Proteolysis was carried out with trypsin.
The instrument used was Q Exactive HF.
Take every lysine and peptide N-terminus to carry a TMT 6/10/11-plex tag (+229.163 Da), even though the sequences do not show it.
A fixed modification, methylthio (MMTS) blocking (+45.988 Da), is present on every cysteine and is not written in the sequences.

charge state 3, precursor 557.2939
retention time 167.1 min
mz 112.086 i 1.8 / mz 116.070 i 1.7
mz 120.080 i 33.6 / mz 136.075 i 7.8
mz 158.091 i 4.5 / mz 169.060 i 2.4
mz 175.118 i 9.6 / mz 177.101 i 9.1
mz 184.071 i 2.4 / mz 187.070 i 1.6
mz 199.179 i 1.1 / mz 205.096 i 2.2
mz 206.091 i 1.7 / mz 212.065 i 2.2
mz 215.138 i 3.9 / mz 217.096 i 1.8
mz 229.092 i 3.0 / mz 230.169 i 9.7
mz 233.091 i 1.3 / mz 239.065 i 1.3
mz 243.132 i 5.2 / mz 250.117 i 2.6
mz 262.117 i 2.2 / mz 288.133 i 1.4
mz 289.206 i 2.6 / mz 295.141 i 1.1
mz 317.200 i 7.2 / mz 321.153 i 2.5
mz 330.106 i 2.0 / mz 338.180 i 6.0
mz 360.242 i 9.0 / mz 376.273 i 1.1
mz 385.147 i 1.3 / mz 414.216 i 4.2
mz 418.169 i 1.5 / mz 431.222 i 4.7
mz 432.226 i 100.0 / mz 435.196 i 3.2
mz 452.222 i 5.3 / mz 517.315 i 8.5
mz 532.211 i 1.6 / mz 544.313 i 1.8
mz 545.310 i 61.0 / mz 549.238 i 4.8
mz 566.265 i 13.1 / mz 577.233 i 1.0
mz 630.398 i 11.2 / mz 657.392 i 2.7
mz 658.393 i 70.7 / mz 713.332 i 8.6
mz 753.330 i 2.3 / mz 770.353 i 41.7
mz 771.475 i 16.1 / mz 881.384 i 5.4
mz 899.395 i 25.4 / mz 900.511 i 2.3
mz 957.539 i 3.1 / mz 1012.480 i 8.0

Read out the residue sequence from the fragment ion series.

Precursor m/z 557.2939 at 3+ works out to 1668.860 Da neutral mass.

Start at 19.018 (water plus a proton) and follow the y series from the C-terminus:
y1 175.118: +156.100 = R
y2 338.180: +163.062 = Y
y3 452.222: +114.042 = N
y4 566.265: +114.043 = N
y5 713.332: +147.067 = F
y6 770.353: +57.021 = G
y7 899.395: +129.042 = E
y8 1012.480: +113.085 = L/I
Spacing between the final y ion and MH+: 657.39 = an unread stretch

b ladder, read from the N-terminal end, beginning with a proton (1.007):
b1 317.200: +316.193 = S with the terminal +229.16
b2 432.226: +115.026 = D
b3 545.310: +113.084 = L/I
b4 658.393: +113.083 = L/I
b5 771.475: +113.082 = L/I
b6 900.511: +129.036 = E
b7 957.539: +57.028 = G

SDLLLEGFNNYR matches; calculated mass 1668.867 Da. The mass differences alone cannot distinguish L from I.

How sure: confident, 99%
Assigned peaks:
* 112.086 = Imm-R-NH3
* 120.080 = Imm-F
* 136.075 = Imm-Y
* 158.091 = y(1)-NH3
* 169.060 = int EG-H2O
* 175.118 = y(1)
* 177.101 = int GF-CO
* 187.070 = int EG
* 205.096 = int GF
* 215.138 = int LE-CO
* 229.092 = int NN
* 230.169 = cleaved tag
* 243.132 = int LE
* 262.117 = int FN
* 289.206 = a(1)
* 317.200 = b(1)
* 321.153 = y(2)-NH3
* 338.180 = y(2)
* 414.216 = b(2)-H2O
* 432.226 = b(2)
* 435.196 = y(3)-NH3
* 452.222 = y(3)
* 517.315 = a(3)
* 545.310 = b(3)
* 549.238 = y(4)-NH3
* 566.265 = y(4)
* 630.398 = a(4)
* 658.393 = b(4)
* 713.332 = y(5)
* 753.330 = y(6)-NH3
* 770.353 = y(6)
* 771.475 = b(5)
* 881.384 = y(7)-H2O
* 899.395 = y(7)
* 900.511 = b(6)
* 957.539 = b(7)
* 1012.480 = y(8)